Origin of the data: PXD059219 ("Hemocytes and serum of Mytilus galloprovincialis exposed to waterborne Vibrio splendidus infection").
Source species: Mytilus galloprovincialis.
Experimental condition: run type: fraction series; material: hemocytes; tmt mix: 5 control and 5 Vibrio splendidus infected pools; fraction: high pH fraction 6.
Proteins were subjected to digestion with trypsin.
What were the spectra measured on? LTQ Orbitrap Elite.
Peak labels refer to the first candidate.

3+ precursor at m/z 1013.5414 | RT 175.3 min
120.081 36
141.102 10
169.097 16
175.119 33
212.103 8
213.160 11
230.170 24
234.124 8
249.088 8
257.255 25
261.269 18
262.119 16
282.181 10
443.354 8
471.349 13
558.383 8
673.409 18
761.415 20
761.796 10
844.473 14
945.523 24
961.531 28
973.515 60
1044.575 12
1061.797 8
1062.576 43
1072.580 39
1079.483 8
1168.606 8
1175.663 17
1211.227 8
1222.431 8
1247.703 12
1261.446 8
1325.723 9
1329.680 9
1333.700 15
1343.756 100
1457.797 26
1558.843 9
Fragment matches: {"y1 +R": 175.119, "y7": 761.415, "y9 +SI": 961.531, "y10 +T": 1062.576, "y11 +L": 1175.663, "y13 +PA": 1343.756, "y14 +N": 1457.797, "y15 +T": 1558.843, "b2 +K[+229.1629]L": 471.349, "b3 +S": 558.383, "b4 +D": 673.409, "b6 +GN": 844.473, "b7 +E": 973.515, "b8 +V": 1072.580, "b10 +FN": 1333.700, "y10-H2O": 1044.575, "a2": 443.354, "a7": 945.523, "PA-CO internal": 141.102, "PA internal": 169.097, "NP internal": 212.103, "FN-CO internal": 234.124, "FN internal": 262.119, "PAL internal": 282.181, "imm(F)": 120.081, "tag ion": 230.170}
Proposed sequence: K[+229.1629]LSDGNEVFNFTNPALTSISSIALDR
Confidence: secure
Other possibilities: none found
Chemical formula: C131[13C]4H217N34[15N]O44
Mass error: +3.3 ppm
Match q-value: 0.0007
Protein match: Uncharacterized protein (MGAL_10B014376, A0A8B6HNV5)
Protein positions: 170-195
Order taken from the database: K1-L2, G5-N6, F9-N10, P14-A15, S18-I19, S20-D25